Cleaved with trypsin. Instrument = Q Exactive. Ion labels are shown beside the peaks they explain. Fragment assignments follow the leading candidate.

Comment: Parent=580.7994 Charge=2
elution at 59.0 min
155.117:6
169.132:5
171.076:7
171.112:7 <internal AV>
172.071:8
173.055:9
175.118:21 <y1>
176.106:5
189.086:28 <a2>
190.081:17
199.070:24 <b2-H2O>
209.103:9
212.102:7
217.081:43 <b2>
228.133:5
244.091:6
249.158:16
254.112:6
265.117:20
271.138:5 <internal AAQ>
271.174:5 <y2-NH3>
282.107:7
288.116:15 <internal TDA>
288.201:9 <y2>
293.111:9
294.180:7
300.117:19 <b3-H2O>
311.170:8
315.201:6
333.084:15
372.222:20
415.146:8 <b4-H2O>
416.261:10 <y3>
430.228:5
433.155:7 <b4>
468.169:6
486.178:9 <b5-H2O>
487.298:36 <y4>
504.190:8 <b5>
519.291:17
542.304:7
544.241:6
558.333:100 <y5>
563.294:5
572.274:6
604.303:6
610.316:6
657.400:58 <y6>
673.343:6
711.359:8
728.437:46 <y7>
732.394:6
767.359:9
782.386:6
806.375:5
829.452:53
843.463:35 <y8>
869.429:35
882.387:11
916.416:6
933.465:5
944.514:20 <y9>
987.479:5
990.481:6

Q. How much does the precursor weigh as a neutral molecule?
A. 1159.584 Da, i.e. (m/z − 1.00728) × 2.

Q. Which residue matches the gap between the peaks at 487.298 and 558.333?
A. Peak-to-peak difference 71.035; matches alanine (A), residue mass 71.037.

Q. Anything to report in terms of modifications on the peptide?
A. Nope.

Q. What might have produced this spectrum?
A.
* DTTDAVAAQLR, probability 0.99

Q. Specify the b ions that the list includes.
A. b2, b4 and b5.

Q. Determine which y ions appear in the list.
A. y1, y2, y3, y4, y5, y6, y7, y8 and y9.

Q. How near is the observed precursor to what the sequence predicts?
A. Theoretical m/z = 580.7989, thus error = +0.8 ppm.

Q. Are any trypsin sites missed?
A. The peptide contains none.